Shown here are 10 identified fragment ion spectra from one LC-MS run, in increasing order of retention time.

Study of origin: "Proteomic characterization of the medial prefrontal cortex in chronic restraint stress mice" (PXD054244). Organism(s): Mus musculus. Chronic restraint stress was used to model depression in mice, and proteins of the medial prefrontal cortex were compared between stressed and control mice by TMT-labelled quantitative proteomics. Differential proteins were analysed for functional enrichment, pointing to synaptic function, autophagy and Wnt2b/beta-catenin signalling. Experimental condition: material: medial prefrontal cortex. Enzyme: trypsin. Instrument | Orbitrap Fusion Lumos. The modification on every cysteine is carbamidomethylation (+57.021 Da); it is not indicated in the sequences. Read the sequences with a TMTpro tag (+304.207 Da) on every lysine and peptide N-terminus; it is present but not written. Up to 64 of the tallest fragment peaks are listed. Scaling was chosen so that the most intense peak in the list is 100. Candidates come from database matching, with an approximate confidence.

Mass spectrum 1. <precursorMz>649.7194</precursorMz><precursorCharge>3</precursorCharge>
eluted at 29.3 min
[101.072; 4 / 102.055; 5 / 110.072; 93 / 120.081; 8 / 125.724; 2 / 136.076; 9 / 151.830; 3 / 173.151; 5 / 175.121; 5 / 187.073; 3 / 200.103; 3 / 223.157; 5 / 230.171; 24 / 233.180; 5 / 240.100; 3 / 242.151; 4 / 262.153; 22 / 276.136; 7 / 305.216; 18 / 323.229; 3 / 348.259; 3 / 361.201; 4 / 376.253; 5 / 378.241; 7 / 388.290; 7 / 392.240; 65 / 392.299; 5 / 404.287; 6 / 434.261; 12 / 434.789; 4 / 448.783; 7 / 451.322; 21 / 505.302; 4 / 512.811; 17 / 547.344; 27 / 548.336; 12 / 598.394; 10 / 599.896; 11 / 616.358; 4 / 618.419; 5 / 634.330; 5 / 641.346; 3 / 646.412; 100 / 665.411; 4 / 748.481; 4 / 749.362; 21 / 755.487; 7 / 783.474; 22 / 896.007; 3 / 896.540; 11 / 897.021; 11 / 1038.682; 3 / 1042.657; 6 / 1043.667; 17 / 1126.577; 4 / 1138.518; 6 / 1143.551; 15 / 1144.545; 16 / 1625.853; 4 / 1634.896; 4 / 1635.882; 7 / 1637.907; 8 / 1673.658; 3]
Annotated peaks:
451.322 y1 +K
598.394 y2 +F
599.896 y5²⁺ +PAK
376.253 b1 +A
505.302 b2 +E
634.330 b3 +E
749.362 b4 +D
348.259 a1
102.055 imm E
120.081 imm F
305.216 cleaved tag
Possible peptides:
* AEEDPAKFK	strong
Elemental formula: C70[13C]21H146N14[15N]6O25 | Precursor error: +3.5 ppm | Residues the ladder does not order: P5-K7

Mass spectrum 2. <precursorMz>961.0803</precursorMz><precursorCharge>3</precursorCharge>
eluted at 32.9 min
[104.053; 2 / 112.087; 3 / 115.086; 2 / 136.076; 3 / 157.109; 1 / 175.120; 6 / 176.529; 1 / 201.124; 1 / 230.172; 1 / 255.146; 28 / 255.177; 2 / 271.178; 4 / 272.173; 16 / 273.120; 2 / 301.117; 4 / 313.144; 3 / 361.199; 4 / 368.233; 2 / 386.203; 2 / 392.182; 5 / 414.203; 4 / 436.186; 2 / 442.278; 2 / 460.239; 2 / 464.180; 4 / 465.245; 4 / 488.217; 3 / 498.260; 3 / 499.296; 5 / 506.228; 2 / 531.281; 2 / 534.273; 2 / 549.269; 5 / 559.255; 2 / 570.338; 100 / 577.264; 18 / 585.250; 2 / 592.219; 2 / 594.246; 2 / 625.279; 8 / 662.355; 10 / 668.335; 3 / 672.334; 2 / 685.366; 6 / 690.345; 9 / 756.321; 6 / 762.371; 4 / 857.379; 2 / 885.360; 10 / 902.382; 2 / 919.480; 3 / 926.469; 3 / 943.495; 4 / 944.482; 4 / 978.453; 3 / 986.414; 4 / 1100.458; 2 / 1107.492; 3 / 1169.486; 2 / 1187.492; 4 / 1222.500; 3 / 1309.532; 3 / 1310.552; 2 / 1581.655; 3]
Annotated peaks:
175.120 y1 +R
361.199 y2 +W
498.260 y3 +H
762.371 y5 +TY
978.453 y7 +SE
1107.492 y8 +E
1222.500 y9 +D
1309.532 y10 +S
1581.655 y13 +GNT
465.245 b1 +C
625.279 b2 +C
756.321 b3 +M
885.360 b4 +E
986.414 b5 +T
1100.458 b6 +N
1187.492 b7 +S
157.109 y1-H2O
1169.486 b7-H2O
273.120 internal GNT
386.203 internal LGNT
104.053 imm M
112.087 imm R-NH3
136.076 imm Y
Possible peptides:
* CCMETNSLGNTSDESETYHWR	very strong
Elemental formula: C111[13C]7H178N32[15N]2O44S3 | Precursor error: +4.1 ppm | Residues the ladder does not order: G9-T11, S15-E16, T17-Y18

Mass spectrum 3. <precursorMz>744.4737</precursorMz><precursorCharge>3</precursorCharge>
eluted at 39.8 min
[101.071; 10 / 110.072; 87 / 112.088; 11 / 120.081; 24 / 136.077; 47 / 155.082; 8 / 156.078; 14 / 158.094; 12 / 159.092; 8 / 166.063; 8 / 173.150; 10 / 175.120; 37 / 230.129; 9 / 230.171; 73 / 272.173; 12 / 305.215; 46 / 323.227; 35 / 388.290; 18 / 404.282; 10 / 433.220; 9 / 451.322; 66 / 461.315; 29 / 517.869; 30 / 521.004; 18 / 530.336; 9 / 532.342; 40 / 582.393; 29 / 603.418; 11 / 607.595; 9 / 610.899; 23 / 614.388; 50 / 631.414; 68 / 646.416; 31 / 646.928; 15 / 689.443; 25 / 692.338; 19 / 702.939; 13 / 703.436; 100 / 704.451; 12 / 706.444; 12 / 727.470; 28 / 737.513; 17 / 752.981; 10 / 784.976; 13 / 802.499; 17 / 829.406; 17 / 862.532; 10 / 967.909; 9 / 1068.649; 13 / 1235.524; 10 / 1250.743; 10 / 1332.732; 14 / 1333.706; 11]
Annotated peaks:
451.322 y1 +K
614.388 y2 +Y
727.470 y3 +I
1068.649 y7
737.513 b1 +K
461.315 b3²⁺ +IA
517.869 b4²⁺ +L
582.393 b5²⁺ +E
610.899 b6²⁺ +G
646.416 b7²⁺ +A
703.436 b8²⁺ +N
752.981 b9²⁺ +V
136.077 imm Y
305.215 cleaved tag
Possible peptides:
* KIALEGANVIYK	very strong
Elemental formula: C85[13C]21H178N18[15N]6O26 | Precursor error: +5.5 ppm | Residues the ladder does not order: I2-A3

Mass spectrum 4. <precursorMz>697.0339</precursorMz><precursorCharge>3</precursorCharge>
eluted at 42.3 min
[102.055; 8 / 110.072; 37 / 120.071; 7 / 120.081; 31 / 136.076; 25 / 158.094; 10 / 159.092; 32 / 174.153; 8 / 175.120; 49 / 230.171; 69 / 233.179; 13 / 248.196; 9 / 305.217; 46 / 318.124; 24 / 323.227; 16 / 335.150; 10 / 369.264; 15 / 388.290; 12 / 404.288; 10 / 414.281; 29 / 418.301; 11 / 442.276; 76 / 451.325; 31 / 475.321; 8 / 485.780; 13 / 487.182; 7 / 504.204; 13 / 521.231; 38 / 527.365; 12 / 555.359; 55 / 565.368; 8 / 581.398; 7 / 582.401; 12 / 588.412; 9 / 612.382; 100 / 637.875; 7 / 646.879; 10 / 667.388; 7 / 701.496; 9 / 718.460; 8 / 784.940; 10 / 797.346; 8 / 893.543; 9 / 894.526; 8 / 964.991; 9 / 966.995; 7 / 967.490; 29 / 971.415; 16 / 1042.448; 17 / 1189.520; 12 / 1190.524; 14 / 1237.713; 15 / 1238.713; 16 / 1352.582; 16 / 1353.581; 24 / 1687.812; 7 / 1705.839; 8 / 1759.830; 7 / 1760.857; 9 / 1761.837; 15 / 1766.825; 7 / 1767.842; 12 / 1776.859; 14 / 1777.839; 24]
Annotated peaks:
175.120 y1 +R
335.150 y2 +C
521.231 y3 +W
797.346 y5 +FE
971.415 y7 +SS
1042.448 y8 +A
1189.520 y9 +F
1352.582 y10 +Y
369.264 b1²⁺ +K
646.879 b6²⁺
784.940 b8²⁺ +FE
158.094 y1-NH3
318.124 y2-NH3
504.204 y3-NH3
637.875 b6-H2O²⁺
102.055 imm E
120.081 imm F
136.076 imm Y
159.092 imm W
305.217 cleaved tag
1190.524 y9 iso1
1353.581 y10 iso1
Possible peptides:
* KYFASSFEWCR	very strong
Elemental formula: C85[13C]14H143N19[15N]4O24S | Precursor error: +2.4 ppm | Residues the ladder does not order: F7-E8

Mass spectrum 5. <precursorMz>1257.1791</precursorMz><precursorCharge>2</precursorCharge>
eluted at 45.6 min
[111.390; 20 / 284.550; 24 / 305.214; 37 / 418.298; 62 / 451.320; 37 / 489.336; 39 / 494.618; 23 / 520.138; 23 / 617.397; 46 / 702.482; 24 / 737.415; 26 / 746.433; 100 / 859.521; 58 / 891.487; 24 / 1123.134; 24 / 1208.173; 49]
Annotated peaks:
451.320 y1 +K
418.298 b1 +L
489.336 b2 +A
617.397 b3 +Q
746.433 b4 +E
859.521 b5 +L
305.214 cleaved tag
Possible peptides:
* LAQELPDVTNEDSAFQK	strong
Elemental formula: C98[13C]14H179N23[15N]4O37 | Precursor error: +5.2 ppm | Residues the ladder does not order: P6-Q16

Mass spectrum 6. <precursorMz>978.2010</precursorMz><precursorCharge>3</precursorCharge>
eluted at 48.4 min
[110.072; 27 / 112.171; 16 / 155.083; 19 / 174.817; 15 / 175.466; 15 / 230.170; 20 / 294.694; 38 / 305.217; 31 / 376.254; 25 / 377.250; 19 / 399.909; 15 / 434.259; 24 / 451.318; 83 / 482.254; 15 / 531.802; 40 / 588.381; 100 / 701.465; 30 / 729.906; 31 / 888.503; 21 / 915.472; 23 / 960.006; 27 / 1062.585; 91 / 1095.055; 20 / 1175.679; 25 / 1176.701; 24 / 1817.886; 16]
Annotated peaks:
451.318 y1 +K
588.381 y2 +H
294.694 y2²⁺
701.465 y3 +L
1062.585 b6
531.802 b6²⁺
1175.679 b7 +I
729.906 b10²⁺ +PAD
915.472 b14-NH3²⁺
110.072 imm H
305.217 cleaved tag
Possible peptides:
* RFPLEDIPADETSAAQWLHK	strong
Elemental formula: C121[13C]14H208N30[15N]4O38 | Precursor error: +2.4 ppm | Residues the ladder does not order: R1-D6, P8-D10, E11-W17

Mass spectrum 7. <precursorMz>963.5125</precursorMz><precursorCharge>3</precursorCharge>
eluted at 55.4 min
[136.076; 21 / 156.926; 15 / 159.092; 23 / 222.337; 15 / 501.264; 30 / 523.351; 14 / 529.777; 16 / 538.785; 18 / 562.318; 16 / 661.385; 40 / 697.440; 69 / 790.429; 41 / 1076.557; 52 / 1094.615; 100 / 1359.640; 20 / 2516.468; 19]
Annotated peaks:
697.440 y7
1094.615 y10 +PNW
562.318 b2 +QE
661.385 b3 +V
790.429 b4 +E
1076.557 b8
136.076 imm Y
159.092 imm W
Possible peptides:
* QEVEGTAGLLYVDDPNWPGIGVVR	strong
Elemental formula: C124[13C]7H203N31[15N]2O40 | Precursor error: +4.0 ppm | Residues the ladder does not order: Q1-E2, G5-G8, L9-D14, P15-W17, P18-R24

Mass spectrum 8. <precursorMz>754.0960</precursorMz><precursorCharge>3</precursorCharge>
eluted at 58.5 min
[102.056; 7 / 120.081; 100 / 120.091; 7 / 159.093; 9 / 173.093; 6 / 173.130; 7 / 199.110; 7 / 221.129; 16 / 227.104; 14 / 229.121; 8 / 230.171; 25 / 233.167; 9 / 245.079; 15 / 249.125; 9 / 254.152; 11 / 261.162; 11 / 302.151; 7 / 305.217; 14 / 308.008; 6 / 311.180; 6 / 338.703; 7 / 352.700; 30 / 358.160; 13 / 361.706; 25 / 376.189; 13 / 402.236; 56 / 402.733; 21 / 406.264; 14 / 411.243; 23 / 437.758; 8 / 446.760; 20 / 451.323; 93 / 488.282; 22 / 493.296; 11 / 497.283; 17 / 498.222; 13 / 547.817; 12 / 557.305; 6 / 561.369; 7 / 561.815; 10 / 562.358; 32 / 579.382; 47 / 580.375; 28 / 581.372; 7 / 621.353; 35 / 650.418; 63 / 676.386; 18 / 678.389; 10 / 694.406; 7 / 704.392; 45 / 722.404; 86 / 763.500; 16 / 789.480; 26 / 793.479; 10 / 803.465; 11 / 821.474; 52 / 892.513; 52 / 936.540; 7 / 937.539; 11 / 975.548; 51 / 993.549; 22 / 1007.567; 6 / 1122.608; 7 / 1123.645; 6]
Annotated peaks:
451.323 y1 +K
579.382 y2 +Q
650.418 y3 +A
763.500 y4 +L
1007.567 y6 +DE
406.264 b1 +T
493.296 b2 +S
621.353 b3 +Q
722.404 b4 +T
821.474 b5 +V
892.513 b6 +A
993.549 b7 +T
561.369 y2-H2O
562.358 y2-NH3
676.386 y9-NH3²⁺
704.392 b4-H2O
803.465 b5-H2O
975.548 b7-H2O
1122.608 b8-H2O
694.406 a4
793.479 a5
173.093 internal AT
221.129 internal TF-CO
229.121 internal LD
233.167 internal FL-CO
245.079 internal DE
249.125 internal TF
261.162 internal FL
358.160 internal LDE
376.189 internal FLD
102.056 imm E
120.081 imm F
305.217 cleaved tag
Possible peptides:
* TSQTVATFLDELAQK	very strong
Elemental formula: C88[13C]14H168N20[15N]4O32 | Precursor error: +2.4 ppm | Residues the ladder does not order: F8-L9, D10-E11

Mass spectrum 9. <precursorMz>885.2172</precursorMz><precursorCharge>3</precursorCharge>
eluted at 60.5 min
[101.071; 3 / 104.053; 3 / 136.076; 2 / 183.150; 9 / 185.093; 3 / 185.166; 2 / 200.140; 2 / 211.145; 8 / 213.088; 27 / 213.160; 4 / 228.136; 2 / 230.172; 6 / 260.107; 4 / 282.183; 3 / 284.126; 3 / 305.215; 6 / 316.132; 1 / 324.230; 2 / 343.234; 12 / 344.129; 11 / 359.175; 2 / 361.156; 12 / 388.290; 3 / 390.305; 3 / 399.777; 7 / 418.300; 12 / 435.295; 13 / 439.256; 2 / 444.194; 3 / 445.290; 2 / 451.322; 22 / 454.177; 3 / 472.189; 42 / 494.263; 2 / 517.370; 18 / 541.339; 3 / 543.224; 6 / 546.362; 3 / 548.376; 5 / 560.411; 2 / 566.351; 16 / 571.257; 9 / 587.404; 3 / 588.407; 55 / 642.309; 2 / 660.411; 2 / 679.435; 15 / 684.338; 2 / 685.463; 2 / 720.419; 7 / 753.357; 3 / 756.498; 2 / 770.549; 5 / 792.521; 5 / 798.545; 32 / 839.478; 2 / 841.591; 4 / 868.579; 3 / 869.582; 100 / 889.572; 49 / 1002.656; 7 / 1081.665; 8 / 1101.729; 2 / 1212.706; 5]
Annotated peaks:
451.322 y1 +K
566.351 y2 +D
679.435 y3 +L
792.521 y4 +L
889.572 y5 +P
445.290 y5²⁺
1002.656 y6 +I
1101.729 y7 +V
418.300 b1 +L
517.370 b2 +V
588.407 b3 +A
685.463 b4 +P
798.545 b5 +L
869.582 b6 +A
1081.665 b8 +PD
1212.706 b9 +M
390.305 a1
560.411 a3
770.549 a5
841.591 a6
183.150 internal PL-CO
185.093 internal PD-CO
185.166 internal VL-CO
200.140 internal QV-CO
211.145 internal PL
213.088 internal PD
213.160 internal VL
228.136 internal QV
260.107 internal MQ
282.183 internal APL
284.126 internal APD
324.230 internal IPL
344.129 internal PDM
359.175 internal MQV
439.256 internal PLLD
472.189 internal PDMQ
494.263 internal PLAPD
571.257 internal PDMQV
684.338 internal PDMQVL
101.071 imm Q
104.053 imm M
305.215 cleaved tag
Possible peptides:
* LVAPLAPDMQVLVIPLLDK	very strong
Elemental formula: C112[13C]14H215N23[15N]4O31S | Precursor error: +5.6 ppm | Residues the ladder does not order: P7-D8, Q10-L12

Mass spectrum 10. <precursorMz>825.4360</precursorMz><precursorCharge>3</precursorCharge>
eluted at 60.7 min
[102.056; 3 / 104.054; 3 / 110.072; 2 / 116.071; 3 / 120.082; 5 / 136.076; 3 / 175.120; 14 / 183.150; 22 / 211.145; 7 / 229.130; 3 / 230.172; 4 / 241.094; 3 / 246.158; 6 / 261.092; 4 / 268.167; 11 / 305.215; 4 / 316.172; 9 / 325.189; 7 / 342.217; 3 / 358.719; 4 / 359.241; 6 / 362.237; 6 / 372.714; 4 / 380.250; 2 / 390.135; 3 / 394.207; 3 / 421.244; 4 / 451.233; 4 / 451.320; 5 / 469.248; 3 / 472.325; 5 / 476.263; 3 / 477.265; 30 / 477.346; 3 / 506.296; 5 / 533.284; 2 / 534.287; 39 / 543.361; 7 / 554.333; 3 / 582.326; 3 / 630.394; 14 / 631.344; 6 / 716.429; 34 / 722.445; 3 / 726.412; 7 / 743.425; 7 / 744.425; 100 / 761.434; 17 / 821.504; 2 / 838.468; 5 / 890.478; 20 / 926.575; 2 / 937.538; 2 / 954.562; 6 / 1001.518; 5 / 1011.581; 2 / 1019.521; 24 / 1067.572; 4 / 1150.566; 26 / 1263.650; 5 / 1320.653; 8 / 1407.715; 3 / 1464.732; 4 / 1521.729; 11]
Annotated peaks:
175.120 y1 +R
246.158 y2 +A
359.241 y3 +L
472.325 y4 +L
543.361 y5 +A
630.394 y6 +S
761.434 y7 +M
890.478 y8 +E
1019.521 y9 +E
1150.566 y10 +M
1263.650 y11 +L
1320.653 y12 +G
1407.715 y13 +S
1464.732 y14 +G
1521.729 y15 +G
362.237 b1 +G
229.130 y2-NH3
342.217 y3-NH3
372.714 y7-NH3²⁺
1001.518 y9-H2O
726.412 b5-NH3
268.167 internal GPL
325.189 internal PLGG
390.135 internal MEE
102.056 imm E
104.054 imm M
305.215 cleaved tag
Possible peptides:
* GNGPLPLGGSGLMEEMSALLAR	strong
Elemental formula: C100[13C]7H181N27[15N]2O33S2 | Precursor error: -5.3 ppm | Residues the ladder does not order: N2-L7